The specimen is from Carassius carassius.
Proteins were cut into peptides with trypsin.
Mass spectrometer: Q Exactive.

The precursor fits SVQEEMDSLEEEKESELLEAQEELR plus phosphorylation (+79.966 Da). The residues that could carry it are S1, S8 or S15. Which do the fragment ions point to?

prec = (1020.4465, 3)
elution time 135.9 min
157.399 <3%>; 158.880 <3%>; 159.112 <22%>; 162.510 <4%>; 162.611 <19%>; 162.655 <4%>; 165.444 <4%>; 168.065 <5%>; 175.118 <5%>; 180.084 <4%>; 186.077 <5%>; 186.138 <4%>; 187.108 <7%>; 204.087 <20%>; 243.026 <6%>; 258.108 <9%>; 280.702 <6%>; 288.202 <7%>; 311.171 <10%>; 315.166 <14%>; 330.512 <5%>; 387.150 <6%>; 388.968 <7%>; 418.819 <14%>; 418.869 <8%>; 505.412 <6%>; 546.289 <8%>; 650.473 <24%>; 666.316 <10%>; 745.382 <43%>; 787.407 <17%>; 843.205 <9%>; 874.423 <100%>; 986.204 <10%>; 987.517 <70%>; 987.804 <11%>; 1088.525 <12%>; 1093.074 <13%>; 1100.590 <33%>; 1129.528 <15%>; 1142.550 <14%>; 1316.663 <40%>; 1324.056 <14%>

b2 at 187.108 and b3 at 315.166: consistent with S8, not with S1. Modification at S8 explains y13 2+ at 787.407 and y11 at 1316.663; modification at S15 does not. The site is S8, that is, SVQEEMDS[+79.9663]LEEEKESELLEAQEELR.

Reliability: 0.98
Assigned peaks: y1 175.118; y2 288.202; y4 546.289; y6 745.382; y7 874.423; y8 987.517; y9 1100.590; y11 1316.663; y13 2+ 787.407; b2 187.108; b3 315.166; y19-H3PO4 2+ 1129.528; a2 159.112; internal QE 258.108; internal QEE 387.150